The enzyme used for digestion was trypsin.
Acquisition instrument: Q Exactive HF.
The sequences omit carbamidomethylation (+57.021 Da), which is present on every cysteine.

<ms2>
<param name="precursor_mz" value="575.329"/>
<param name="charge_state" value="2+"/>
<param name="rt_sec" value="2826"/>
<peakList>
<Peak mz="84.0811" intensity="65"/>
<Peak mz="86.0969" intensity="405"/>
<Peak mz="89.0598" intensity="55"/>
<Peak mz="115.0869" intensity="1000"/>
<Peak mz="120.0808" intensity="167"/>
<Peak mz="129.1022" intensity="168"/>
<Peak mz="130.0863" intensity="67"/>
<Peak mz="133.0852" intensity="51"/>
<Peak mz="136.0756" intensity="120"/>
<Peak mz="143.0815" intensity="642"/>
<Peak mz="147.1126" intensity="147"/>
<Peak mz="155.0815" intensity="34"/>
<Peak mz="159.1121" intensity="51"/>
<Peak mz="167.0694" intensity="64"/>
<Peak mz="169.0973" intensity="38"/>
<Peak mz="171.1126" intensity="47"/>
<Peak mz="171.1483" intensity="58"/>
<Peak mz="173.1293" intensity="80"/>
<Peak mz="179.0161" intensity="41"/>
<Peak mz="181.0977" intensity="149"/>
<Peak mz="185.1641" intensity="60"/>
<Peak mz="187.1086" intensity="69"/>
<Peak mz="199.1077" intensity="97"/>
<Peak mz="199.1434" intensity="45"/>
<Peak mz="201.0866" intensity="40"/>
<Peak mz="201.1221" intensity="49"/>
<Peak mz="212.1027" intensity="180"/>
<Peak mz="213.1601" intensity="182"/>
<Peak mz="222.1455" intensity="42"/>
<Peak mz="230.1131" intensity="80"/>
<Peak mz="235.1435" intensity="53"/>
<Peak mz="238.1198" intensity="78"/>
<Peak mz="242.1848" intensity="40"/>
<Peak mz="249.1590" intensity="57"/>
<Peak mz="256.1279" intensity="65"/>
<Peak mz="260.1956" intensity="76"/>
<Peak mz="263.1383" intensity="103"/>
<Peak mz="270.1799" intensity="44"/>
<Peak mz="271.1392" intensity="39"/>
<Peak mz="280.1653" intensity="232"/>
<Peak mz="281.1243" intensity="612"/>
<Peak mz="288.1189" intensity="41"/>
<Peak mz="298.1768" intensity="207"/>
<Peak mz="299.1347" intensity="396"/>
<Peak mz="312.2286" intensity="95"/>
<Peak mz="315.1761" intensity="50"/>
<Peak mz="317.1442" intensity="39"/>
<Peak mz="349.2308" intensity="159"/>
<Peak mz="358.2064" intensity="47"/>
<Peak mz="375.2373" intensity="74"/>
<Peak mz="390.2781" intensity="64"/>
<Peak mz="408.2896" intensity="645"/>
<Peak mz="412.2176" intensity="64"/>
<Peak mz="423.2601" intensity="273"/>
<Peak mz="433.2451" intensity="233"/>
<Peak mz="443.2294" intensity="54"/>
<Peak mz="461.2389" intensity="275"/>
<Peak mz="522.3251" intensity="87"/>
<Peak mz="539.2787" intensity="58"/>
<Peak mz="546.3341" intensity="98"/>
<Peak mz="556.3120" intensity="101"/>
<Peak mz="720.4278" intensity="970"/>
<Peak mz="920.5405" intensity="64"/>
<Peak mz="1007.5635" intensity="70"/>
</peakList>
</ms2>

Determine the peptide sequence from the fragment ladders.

The neutral mass of the precursor (m/z 575.329, 2+) is 1148.643 Da.

y-ion ladder, read starting at the C-terminus, from H2O plus a proton (19.018):
y1 147.1126: +128.0948 = K
y2 260.1956: +113.0830 = L/I
y3 423.2601: +163.0645 = Y
y4 522.3251: +99.0650 = V
y6 720.4278: +198.1027 = possibly P + T
y8 920.5405: +200.1127 = possibly L/I + S, or T + V
y9 1007.5635: +87.0230 = S
Between the last y ion and the whole peptide (MH+): 142.09 = maybe A + A

b ions: N-terminus first, starting mass one proton (1.007):
b 143.0815: +142.0742 = maybe A + A
b 230.1131: +87.0316 = S
b 317.1442: +87.0311 = S

Between the cleavages of b 317.1442 and y 720.4278, by the precursor mass: 113.09 = L/I

These steps get as far as {142.0742}SSL{198.1027}VYLK, leaving the gaps open. Each L may be isoleucine.

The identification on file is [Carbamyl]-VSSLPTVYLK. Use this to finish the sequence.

[Carbamyl]-V accounts for the 142.0742 gap (calc. 142.074).
PT accounts for the 198.1027 gap (calc. 198.100).
Peptide mass: 1148.644 Da (calculated).

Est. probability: 0.90
Peak annotations:
  84.0811 K-17 immonium
  86.0969 L/I immonium
  115.0869 a1
  129.1022 y1-18
  130.0863 y1-17
  136.0756 Y immonium
  143.0815 b1
  147.1126 y1
  171.1126 int PT-28
  173.1293 int SL-28
  181.0977 int PT-18
  199.1077 int PT
  201.1221 int SL
  212.1027 b2-18
  230.1131 b2
  235.1435 int VY-28
  242.1848 y2-18
  260.1956 y2
  263.1383 int VY
  280.1653 int SLP-18
  298.1768 int SLP
  299.1347 b3-18
  317.1442 b3
  412.2176 b4-18
  423.2601 y3
  461.2389 int PTVY
  522.3251 y4
  720.4278 y6
  920.5405 y8
  1007.5635 y9